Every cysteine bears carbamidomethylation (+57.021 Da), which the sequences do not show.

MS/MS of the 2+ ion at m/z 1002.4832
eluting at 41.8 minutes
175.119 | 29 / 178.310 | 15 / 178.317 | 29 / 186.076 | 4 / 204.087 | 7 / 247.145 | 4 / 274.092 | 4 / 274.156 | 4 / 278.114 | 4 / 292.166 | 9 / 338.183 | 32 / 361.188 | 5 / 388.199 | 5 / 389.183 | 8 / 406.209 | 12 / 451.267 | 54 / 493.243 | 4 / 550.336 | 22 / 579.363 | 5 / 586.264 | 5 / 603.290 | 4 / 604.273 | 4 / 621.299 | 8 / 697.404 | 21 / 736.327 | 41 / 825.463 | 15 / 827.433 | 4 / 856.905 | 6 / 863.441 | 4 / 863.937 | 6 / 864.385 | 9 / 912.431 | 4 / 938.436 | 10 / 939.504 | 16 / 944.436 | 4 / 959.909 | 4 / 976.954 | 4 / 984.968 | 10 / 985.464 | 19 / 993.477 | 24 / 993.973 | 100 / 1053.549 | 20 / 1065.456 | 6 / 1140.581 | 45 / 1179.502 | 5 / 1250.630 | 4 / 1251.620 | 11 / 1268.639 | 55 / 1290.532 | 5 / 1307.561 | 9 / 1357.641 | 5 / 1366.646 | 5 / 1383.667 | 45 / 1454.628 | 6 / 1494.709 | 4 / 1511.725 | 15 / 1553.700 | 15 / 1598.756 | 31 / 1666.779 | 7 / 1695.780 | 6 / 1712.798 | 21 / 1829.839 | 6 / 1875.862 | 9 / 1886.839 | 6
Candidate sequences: {"KYNSQN[+0.9840]QSNNQFVLYR": "high, 99%"}
Chemical formula: C87H130N26O29; Intensity explained: 84%; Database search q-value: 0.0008; Protein match: Kininogen-1 (KNG1, P01042); Species: Homo sapiens; Order not shown by the fragments: none
Annotation:
993.973	precursor-17^2+
1268.639	y10
451.267	y3
1140.581	y9
1383.667	y11
736.327	b6
338.183	y2
1598.756	y13
175.119	y1
993.477	precursor-18^2+
550.336	y4
697.404	y5
1712.798	y14
1053.549	y8
939.504	y7
825.463	y6
1511.725	y12
1553.700	b13
406.209	b3
1251.620	y10-17
938.436	y15^2+
292.166	b2
864.385	b7
1875.862	y15
1307.561	b11
389.183	b3-17
621.299	b5
1666.779	b14
1454.628	b12
1829.839	b15
1695.780	y14-17
856.905	y14^2+
1065.456	b9
1366.646	y11-17
388.199	b3-18
1179.502	b10
1290.532	b11-17
1494.709	y12-17
274.156	b2-18
1250.630	y10-18
604.273	b5-17
247.145	FV internal
603.290	b5-18
493.243	b4
278.114	YN internal

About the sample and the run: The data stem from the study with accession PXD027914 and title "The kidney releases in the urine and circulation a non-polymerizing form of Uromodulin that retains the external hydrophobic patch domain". Species of origin: Homo sapiens. Conditions of this sample: method: Orbitrap Fusion Lumos, trypsin digest, EThcD. The sample was digested using trypsin. The spectra were recorded with HCD fragmentation.